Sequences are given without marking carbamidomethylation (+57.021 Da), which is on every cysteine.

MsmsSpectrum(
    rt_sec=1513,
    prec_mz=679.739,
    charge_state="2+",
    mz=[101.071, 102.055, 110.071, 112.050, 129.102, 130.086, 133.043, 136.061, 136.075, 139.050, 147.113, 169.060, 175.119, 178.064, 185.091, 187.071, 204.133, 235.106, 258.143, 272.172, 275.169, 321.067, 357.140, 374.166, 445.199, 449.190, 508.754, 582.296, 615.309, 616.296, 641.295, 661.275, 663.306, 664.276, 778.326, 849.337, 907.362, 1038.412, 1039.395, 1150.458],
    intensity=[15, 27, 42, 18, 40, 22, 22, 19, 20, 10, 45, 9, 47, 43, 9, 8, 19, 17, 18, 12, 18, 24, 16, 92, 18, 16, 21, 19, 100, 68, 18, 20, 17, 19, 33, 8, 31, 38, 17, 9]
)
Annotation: {"175.12": "y1 +R", "449.19": "y4 +GCG", "664.28": "y6 +SQ", "778.33": "y7 +N", "907.36": "y8 +E", "1038.41": "y9 +M", "321.07": "b2 +CC", "133.04": "a1", "101.07": "Q immonium", "102.06": "E immonium"}
Call: CCMENSQGCGR
P(correct): 99%
Molecular formula: C47H79N19O20S4; Monoisotopic mass: 1357.4632 Da; Matched intensity: 25%; Cleavages seen: 6 of 10; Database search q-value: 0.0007; Protein: Tetraspanin-9 (Tspan9, Q8BJU2); Residues: 169-179; Precursor neutral mass: 1357.463 Da; Order not fixed by the main ion series: S6-Q7, G8-G10

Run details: Taxonomy: Mus musculus. Conditions of this sample: genotype: wild type. Proteins were proteolysed with trypsin. Acquisition: HCD on Q Exactive Plus.